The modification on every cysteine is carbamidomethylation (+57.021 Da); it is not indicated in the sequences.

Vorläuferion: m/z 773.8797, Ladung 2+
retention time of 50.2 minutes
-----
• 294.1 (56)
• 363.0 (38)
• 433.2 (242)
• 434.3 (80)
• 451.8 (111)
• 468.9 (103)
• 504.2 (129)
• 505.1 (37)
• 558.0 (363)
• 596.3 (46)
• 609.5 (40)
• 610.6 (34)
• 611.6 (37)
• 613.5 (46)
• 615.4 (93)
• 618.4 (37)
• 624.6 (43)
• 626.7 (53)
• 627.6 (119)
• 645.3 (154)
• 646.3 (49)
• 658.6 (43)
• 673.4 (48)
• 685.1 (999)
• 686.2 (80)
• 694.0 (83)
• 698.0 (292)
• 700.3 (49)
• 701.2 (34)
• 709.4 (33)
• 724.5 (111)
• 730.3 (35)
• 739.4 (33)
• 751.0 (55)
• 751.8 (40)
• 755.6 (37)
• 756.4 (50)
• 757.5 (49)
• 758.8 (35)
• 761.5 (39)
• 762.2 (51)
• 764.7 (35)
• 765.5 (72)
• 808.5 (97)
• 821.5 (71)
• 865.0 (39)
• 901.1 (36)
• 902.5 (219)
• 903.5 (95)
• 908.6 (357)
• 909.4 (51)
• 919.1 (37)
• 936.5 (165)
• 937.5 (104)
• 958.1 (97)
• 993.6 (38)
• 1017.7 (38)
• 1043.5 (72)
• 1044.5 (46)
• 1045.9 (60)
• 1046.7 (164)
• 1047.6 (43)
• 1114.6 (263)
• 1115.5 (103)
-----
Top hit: FGIDPDKRNPLDC
Match confidence: 0.99
Next best: none
Mods: only the fixed ones
Calculated mass: 1545.7246 Da
Error: +13.1 ppm
Bond coverage: 7 of 12
Neutral mass: 1545.745 Da
Fragment assignments: 294.1 is y2, 504.2 is y4, 902.5 is y7, 451.8 is y7++, 1114.6 is y9, 558.0 is y9++, 615.4 is y10++, 700.3 is y12++, 433.2 is b4, 645.3 is b6, 1043.5 is b9, 627.6 is b11++, 685.1 is b12++, 434.3 is b4 iso1, 505.1 is y4 iso1, 646.3 is b6 iso1, 903.5 is y7 iso1, 1044.5 is b9 iso1, 1115.5 is y9 iso1

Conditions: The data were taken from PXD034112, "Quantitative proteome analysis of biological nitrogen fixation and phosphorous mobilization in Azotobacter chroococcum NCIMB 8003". Experimental condition: organism: Azotobacter chroococcum; strain: NCIMB 8003; material: cells. Proteins were cut into peptides with trypsin. MS instrument: Orbitrap Fusion | fragmentation: CID. The fragment scans are low resolution (about ±0.5 m/z).